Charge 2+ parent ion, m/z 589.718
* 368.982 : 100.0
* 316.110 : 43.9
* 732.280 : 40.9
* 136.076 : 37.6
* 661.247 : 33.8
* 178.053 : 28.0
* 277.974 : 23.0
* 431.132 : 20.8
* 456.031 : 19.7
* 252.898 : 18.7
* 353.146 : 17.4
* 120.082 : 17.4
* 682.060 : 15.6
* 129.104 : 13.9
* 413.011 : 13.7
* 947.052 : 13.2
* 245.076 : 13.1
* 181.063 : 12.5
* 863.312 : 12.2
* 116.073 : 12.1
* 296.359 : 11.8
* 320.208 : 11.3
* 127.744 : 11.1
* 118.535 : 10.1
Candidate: EDAMAMVDHC[+57.0215] (0.99)
Chemical formula: C45H71N13O18S3
Monoisotopic mass: 1177.4202 Da
Cleavages seen: 6 of 9
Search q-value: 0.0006
Peptide ends: one end was not made by the enzyme
Order not fixed by the main ion series: E1-D2, M6-V7, H9-C10
Peak identities: [(431.132, "y3"), (661.247, "y5"), (732.280, "y6"), (245.076, "b2"), (316.110, "b3"), (863.312, "b8")]

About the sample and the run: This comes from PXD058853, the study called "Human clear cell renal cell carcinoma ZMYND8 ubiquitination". The origin of the sample is Homo sapiens. Conditions of this sample: strain: HEK293T; material: cell lysate immunoprecipitate; genotype: overexpression of tagged ZMYND8, ubiquitin and SPOP. Digestion protease: trypsin. MS/MS acquired on LTQ Orbitrap Elite. Processing: isotope clusters collapsed and converted to charge 1; other peaks left as measured.